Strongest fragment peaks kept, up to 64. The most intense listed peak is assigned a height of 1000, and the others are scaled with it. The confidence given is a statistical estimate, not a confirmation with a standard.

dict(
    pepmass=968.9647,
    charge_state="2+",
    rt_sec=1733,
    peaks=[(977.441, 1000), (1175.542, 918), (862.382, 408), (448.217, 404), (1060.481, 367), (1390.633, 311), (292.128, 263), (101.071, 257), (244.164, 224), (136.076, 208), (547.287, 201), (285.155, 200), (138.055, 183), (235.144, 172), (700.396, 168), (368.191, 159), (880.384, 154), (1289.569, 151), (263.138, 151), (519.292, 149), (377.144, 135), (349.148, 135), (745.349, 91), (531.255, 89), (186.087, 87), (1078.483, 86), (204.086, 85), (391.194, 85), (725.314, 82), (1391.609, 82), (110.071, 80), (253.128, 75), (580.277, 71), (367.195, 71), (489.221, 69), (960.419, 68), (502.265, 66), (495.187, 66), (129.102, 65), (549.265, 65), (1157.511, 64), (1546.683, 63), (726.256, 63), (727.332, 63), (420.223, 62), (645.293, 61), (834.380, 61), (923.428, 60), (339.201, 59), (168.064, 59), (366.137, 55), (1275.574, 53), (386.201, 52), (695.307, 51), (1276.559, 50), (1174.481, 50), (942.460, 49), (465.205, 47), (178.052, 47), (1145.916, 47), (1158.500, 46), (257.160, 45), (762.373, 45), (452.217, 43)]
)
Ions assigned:
- 977.441: y9
- 1175.542: y11
- 862.382: y8-H2O
- 448.217: b4
- 1060.481: y10-H2O
- 1390.633: y13
- 292.128: YQ internal
- 101.071: immonium Q
- 136.076: immonium Y
- 547.287: b5
- 285.155: QGV internal
- 235.144: a2
- 880.384: y8
- 1289.569: y12
- 263.138: b2
- 519.292: a5
- 349.148: YQG internal
- 745.349: y14++
- 186.087: QG internal
- 1078.483: y10
- 391.194: b3
- 110.071: immonium H
- 253.128: y2
- 580.277: y5
- 489.221: y9++
- 960.419: y9-NH3
- 1157.511: y11-H2O
- 420.223: a4
- 645.293: y12++
- 386.201: QGVT internal
- 695.307: y6
- 942.460: b9-H2O
- 1158.500: y11-NH3
- 762.373: b7
- 452.217: y4
Proposed peptide: VYQGVTNPTPGQDQAQHP (confident, 99%)
Modifications: none
Molecular formula: C83H125N25O29
Calculated monoisotopic mass: 1935.9075 Da
Precursor error: +3.8 ppm
Bond coverage: 13 of 17

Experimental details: The sample originates from Homo sapiens. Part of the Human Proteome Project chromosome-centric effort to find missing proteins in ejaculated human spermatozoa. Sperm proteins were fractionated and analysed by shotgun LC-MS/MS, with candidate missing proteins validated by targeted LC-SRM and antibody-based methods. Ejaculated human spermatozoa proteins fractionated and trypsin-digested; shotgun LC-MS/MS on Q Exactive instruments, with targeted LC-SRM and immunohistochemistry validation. Sample details: material: ejaculated spermatozoa. The fragmentation method was HCD.